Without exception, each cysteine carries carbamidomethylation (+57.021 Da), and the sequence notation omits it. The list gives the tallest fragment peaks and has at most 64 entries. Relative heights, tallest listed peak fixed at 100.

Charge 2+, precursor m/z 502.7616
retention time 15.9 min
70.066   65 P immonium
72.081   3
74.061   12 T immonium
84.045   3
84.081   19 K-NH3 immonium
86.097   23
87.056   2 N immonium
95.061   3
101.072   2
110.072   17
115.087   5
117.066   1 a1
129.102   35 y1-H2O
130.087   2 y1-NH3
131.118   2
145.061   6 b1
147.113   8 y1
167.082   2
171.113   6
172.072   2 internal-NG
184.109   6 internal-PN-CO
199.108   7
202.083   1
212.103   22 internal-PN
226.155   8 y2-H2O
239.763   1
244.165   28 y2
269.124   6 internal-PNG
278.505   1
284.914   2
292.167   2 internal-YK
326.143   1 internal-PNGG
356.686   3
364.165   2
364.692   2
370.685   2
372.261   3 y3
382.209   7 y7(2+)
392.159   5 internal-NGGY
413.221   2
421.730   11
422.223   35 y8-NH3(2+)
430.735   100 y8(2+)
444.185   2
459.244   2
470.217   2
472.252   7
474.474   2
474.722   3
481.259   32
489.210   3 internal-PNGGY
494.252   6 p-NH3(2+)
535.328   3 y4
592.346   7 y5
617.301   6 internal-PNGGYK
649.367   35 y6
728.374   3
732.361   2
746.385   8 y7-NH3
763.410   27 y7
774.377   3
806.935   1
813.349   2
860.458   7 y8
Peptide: (carb)-TPNGGYKPK
Confidence: 99%
Elemental formula: C44H69N13O14 | Precursor error: -0.0 ppm | Organism: Homo sapiens | Precursor neutral mass: 1003.509 Da | Order not shown by the fragments: none

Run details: The analysed material came from Homo sapiens. Conditions of this sample: strain: U2OS; treatment: hydroxyurea; time: 24 h; extract: His10-SUMO-2 conjugate purification (denaturing). enzyme=trypsin. Fragment ions were generated by HCD.